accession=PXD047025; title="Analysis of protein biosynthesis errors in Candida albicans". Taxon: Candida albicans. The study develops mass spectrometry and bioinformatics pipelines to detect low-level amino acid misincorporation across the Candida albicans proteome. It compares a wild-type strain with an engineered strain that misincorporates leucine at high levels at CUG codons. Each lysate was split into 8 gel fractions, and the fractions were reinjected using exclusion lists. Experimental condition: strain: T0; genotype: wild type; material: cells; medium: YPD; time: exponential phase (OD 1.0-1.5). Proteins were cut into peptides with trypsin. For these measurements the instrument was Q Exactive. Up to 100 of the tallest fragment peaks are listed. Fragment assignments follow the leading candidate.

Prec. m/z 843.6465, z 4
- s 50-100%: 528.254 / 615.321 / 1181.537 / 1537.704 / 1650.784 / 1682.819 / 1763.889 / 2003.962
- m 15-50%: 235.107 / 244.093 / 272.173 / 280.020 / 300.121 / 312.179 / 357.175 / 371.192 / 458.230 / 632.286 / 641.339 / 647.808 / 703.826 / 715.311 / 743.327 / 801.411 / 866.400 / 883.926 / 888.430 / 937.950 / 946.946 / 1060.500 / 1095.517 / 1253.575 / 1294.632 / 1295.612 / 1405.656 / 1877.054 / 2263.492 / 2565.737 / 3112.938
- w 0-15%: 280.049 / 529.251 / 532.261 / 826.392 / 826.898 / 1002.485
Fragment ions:
* 312.179 = y2
* 528.254 = y4
* 641.339 = y5
* 1181.537 = y10
* 1294.632 = y11
* 647.808 = y11^2
* 1537.704 = y13
* 1650.784 = y14
* 1763.889 = y15
* 946.946 = y16^2
* 1253.575 = y22^2
* 1095.517 = y29^3
* 235.107 = b2
* 866.400 = b8
* 1405.656 = y12-H2O
* 703.826 = y12-NH3^2
* 937.950 = y16-H2O^2
* 2003.962 = y17-NH3
* 1002.485 = y17-NH3^2
* 1295.612 = y23-NH3^2
* 244.093 = int. NE
* 300.121 = int. PDS
* 371.192 = int. QEL
Suggested sequence: SFSSNELTPDSSVQELINELSSDNHISEHR - 0.90
Modified residues: none
Calculated mass: 3370.5549 Da
Mass error: +0.6 ppm
Explained intensity: 60%
Bond coverage: 12 of 29
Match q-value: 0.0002
Protein: very-long-chain enoyl-CoA reductase (TSC13, A0A1D8PCD8)
Organism: Candida albicans
Measured neutral mass: 3370.557 Da
Order not fixed by the main ion series: S3-T8, P9-Q14, N18-E19, S21-H25, S27-E28, H29-R30